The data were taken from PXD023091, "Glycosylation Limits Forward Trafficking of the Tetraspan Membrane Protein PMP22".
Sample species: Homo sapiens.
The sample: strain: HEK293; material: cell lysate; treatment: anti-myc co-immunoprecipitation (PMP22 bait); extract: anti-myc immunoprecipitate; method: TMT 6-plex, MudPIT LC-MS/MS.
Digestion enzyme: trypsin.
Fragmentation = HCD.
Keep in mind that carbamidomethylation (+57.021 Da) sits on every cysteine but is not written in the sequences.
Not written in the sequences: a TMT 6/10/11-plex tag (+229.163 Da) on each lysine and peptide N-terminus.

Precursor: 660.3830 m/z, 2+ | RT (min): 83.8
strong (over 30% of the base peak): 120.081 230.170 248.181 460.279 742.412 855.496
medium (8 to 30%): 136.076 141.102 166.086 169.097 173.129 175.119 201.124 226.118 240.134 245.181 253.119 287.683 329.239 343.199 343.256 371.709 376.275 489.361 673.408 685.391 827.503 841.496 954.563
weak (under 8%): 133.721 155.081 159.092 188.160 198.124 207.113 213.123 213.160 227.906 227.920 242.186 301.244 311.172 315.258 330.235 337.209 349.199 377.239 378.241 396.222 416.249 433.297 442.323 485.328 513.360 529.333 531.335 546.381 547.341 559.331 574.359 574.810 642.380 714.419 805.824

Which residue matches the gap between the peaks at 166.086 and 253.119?
The interval measures 87.033 and matches serine (S), residue mass 87.032.

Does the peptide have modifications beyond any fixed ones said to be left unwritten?
Modifications to report: none.

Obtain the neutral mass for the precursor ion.
With 1.00728 as the proton mass, (m/z − 1.00728) × 2 = 1318.751 Da.

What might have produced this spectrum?
VMPQGLVISF [firm]

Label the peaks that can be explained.
166.086 [y1] | 253.119 [y2] | 329.239 [b1] | 460.279 [b2] | 685.391 [b4] | 742.412 [b5] | 855.496 [b6] | 954.563 [b7] | 301.244 [a1] | 529.333 [a3] | 714.419 [a5] | 827.503 [a6] | 396.222 [internal PQGL] | 120.081 [immonium F] | 230.170 [tag ion]